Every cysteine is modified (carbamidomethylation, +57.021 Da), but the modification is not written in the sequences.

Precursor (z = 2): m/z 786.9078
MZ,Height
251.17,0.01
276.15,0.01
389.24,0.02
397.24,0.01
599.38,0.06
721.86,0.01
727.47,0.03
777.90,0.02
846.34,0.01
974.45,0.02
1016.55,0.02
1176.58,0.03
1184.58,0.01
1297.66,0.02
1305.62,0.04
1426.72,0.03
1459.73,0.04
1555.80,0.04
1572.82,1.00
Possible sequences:
* [+26.0157]-LKECCEKPLLEK (85%)
* something else (15%)
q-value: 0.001
Stretches of unproven order: L1-K2, C5-E6, P8-L9
Identified fragments: b2-NH3+ 251.17 | y2+ 276.15 | y3+ 389.24 | b3+ 397.24 | y5+ 599.38 | y6+ 727.47 | prec-H2O++ 777.90 | b6+ 846.34 | b7+ 974.45 | y8+ 1016.55 | y9+ 1176.58 | b9+ 1184.58 | b10+ 1297.66 | y10+ 1305.62 | b11+ 1426.72 | prec+ 1572.82

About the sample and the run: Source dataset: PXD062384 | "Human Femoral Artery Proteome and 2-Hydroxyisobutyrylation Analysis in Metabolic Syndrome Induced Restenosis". The biological source of the sample is Homo sapiens. Enzyme: trypsin. MS used: timsTOF Pro. Multiply charged fragments may be listed at their singly charged m/z, since the data were charge-deconvoluted.